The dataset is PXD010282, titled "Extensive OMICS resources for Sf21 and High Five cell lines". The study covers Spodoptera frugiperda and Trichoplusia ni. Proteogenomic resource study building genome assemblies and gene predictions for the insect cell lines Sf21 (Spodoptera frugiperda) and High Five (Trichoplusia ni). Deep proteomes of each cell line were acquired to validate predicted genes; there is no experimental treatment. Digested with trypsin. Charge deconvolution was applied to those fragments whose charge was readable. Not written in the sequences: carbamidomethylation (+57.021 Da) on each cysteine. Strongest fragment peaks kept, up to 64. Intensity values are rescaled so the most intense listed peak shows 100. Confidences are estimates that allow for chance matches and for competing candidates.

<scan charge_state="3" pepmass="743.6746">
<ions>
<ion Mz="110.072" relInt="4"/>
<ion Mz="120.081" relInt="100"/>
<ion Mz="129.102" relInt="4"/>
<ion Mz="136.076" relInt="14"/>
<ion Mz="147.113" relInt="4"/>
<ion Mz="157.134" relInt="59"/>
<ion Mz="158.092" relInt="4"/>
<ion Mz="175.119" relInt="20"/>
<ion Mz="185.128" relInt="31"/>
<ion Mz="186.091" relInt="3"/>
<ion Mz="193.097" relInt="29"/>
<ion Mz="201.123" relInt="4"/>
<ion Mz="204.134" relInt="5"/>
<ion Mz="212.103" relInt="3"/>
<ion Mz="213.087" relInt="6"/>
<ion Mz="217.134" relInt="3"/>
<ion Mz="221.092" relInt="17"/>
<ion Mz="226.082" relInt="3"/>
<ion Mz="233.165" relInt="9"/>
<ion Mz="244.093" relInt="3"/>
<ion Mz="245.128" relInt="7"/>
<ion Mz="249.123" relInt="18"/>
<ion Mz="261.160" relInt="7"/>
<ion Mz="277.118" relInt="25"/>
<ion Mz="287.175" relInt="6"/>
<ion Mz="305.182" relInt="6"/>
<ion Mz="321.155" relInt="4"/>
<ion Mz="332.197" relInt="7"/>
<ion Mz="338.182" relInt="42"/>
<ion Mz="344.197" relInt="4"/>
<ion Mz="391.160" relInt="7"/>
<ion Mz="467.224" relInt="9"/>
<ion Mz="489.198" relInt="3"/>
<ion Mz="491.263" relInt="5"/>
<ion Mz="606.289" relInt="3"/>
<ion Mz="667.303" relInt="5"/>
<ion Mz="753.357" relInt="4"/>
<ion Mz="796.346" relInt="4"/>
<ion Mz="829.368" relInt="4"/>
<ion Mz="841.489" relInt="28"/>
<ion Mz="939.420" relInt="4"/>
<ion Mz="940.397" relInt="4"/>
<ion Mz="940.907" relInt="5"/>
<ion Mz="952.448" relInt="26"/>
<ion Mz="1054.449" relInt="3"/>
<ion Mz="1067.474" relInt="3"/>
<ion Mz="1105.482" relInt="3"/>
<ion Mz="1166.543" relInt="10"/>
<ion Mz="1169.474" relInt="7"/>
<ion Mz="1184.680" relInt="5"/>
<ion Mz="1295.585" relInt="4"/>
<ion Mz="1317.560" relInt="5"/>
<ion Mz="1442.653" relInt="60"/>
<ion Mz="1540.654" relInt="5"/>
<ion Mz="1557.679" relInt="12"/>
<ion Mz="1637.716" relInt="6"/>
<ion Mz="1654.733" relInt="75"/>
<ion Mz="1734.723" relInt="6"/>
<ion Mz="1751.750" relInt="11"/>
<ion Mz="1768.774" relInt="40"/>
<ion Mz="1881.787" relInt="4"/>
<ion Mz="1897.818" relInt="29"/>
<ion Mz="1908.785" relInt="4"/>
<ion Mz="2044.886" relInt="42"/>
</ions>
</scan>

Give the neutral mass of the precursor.
Take the m/z, subtract 1.00728, multiply what remains by 3, and you get 2228.002 Da.

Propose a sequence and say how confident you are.
ALFENPDFEVDREAEEYR [very high]

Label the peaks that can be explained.
| m/z | ion |
|---|---|
| 120.081 | immonium F |
| 136.076 | immonium Y |
| 157.134 | a2 |
| 158.092 | y1-NH3 |
| 175.119 | y1 |
| 185.128 | b2 |
| 212.103 | internal NP |
| 213.087 | internal PD |
| 226.082 | internal EN-H2O |
| 233.165 | internal LF-CO |
| 244.093 | internal EN |
| 249.123 | internal FE-CO |
| 261.160 | internal LF |
| 277.118 | internal FE |
| 321.155 | y2-NH3 |
| 332.197 | b3 |
| 338.182 | y2 |
| 391.160 | internal FEN |
| 467.224 | y3 |
| 489.198 | internal PDFE |
| 667.303 | y5 |
| 796.346 | y6 |
| 940.907 | y15-NH3++ |
| 952.448 | y7 |
| 1067.474 | y8 |
| 1166.543 | y9 |
| 1295.585 | y10 |
| 1442.653 | y11 |
| 1540.654 | y12-NH3 |
| 1557.679 | y12 |
| 1637.716 | y13-NH3 |
| 1654.733 | y13 |
| 1751.750 | y14-NH3 |
| 1768.774 | y14 |
| 1897.818 | y15 |
| 2044.886 | y16 |

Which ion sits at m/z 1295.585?
The ion observed at m/z 1295.585 is y10. It represents the last 10 residues (EVDREAEEYR), charge 1+.

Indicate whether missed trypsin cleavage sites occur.
1 missed: after R12.

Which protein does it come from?
Nucleolar protein 10 isoform X10 (LOC118273387, A0A9R0DMC6, Spodoptera frugiperda), residues 480 to 497 (not unique: other genes encoding it, 1).